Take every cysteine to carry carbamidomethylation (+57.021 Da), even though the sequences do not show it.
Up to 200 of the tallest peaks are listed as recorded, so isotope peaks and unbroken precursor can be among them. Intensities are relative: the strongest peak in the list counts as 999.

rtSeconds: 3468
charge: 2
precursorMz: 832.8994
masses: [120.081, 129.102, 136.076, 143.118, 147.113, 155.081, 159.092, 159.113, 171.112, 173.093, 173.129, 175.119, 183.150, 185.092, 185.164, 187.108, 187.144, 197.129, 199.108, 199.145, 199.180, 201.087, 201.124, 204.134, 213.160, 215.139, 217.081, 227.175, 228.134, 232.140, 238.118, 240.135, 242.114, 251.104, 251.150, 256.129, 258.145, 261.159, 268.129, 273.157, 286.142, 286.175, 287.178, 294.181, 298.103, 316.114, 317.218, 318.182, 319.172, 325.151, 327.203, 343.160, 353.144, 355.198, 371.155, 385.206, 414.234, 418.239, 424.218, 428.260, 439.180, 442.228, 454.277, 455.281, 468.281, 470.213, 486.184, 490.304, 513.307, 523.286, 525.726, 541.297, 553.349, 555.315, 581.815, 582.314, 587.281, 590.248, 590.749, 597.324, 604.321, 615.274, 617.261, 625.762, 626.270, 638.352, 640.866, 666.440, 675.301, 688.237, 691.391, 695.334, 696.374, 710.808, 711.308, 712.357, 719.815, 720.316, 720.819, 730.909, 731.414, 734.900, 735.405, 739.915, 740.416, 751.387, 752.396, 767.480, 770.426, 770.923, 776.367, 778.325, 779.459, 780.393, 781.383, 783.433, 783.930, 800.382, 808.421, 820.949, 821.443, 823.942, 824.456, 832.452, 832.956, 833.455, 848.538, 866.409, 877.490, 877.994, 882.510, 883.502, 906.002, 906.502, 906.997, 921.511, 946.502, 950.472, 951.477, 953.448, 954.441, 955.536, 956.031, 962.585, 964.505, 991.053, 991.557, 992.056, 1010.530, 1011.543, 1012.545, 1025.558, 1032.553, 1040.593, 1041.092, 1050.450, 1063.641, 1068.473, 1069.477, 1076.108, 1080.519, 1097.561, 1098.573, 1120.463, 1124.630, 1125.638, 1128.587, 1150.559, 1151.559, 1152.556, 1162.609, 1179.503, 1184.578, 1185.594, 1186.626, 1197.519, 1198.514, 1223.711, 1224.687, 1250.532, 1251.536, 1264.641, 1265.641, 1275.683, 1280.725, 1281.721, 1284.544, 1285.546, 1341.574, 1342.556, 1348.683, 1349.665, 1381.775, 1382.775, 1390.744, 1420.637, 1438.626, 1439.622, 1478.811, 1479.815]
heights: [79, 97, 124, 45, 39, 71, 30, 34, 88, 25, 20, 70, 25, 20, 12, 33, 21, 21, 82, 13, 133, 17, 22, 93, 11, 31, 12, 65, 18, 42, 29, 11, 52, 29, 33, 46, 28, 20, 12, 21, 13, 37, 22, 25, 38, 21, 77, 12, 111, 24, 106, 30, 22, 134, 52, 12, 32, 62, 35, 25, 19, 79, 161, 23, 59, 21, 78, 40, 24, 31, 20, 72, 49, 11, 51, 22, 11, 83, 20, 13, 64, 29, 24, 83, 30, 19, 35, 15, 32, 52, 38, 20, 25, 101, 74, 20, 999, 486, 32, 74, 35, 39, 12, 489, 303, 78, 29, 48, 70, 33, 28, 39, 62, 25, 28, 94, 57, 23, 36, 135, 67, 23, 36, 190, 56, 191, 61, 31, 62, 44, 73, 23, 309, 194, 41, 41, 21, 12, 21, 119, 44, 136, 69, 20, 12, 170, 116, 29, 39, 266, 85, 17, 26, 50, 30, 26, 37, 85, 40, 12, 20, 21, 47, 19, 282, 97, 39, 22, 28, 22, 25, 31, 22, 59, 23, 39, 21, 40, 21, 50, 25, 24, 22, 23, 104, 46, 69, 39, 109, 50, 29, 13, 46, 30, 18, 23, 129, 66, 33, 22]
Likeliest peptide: LLPGSEDSDFWVSGR
Certainty: confident
Could also be: -
PTMs: none | Molecular formula: C74H109N19O25 | Calculated mass: 1663.7842 Da | Mass error: +0.0 ppm | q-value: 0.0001 | From protein: Valine--tRNA ligase (PSYICH_LOCUS2540, A0A9P0G7Q9) | Residues: 532-546 | Taxon: Psylliodes chrysocephalus | Residues the ladder does not order: none
Fragment assignments:
immonium F: 120.081
immonium W: 159.092
y1: 175.119
a2: 199.180
b2: 227.175
y2: 232.140
PGS internal: 242.114
y3: 319.172
LPGS internal: 355.198
PGSE internal: 371.155
y4: 418.239
b5: 468.281
PGSED internal: 486.184
b6: 597.324
y5: 604.321
y13-H2O 2+: 710.808
y13-H2O 2+ 13C: 711.308
b7: 712.357
y13 2+: 719.815
y13 2+ 13C: 720.316
y13 2+ 13C2: 720.819
y6: 751.387
y6 13C: 752.396
y7: 866.409
y8: 953.448
y9: 1068.473
y9 13C: 1069.477
y10-H2O: 1179.503
y10: 1197.519
y10 13C: 1198.514
y11: 1284.544
y11 13C: 1285.546
y12: 1341.574
y13: 1438.626
y13 13C: 1439.622

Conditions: Origin (species): Psylliodes chrysocephalus. Recorded for this sample: material: whole body, adult females (pool of 4). Cleavage enzyme: trypsin. Acquisition: HCD on Q Exactive.